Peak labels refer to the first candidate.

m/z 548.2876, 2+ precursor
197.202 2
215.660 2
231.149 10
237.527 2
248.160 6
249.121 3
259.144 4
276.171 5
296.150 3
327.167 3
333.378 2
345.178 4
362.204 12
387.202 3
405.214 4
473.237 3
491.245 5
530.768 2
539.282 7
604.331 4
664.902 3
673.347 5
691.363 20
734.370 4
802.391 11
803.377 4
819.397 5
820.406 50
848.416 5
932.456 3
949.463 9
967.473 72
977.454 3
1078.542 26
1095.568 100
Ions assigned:
248.160: y2
259.144: b2-NH3
276.171: b2
345.178: y3-NH3
362.204: y3
387.202: b3-H2O
405.214: b3
473.237: y4-H2O
491.245: y4
539.282: precursor-H2O^2+
604.331: y5
673.347: y6-H2O
691.363: y6
734.370: b6
802.391: y7-H2O
803.377: y7-NH3
820.406: y7
848.416: b7
949.463: b8
967.473: y8
1095.568: precursor
Top hit: KFESLENTK
Probability correct: 99%
Calculated monoisotopic mass: 1094.5608 Da; Precursor error: -0.1 ppm; Matched intensity: 83%; Bond coverage: 8 of 8; From protein: NET1-associated nuclear protein 1 (NAN1, Q02931); Position in protein: 640-648; Taxon: Saccharomyces cerevisiae

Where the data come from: Origin (species): Saccharomyces cerevisiae. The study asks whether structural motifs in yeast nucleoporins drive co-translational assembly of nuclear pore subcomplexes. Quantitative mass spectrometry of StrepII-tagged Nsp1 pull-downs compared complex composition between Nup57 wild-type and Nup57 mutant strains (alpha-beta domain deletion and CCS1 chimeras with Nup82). The sample: material: affinity pull-down eluate. Protease for the digest: trypsin. Tandem mass spectra were obtained on Orbitrap Fusion Lumos. Multiply charged fragments may be listed at their singly charged m/z, since the data were charge-deconvoluted.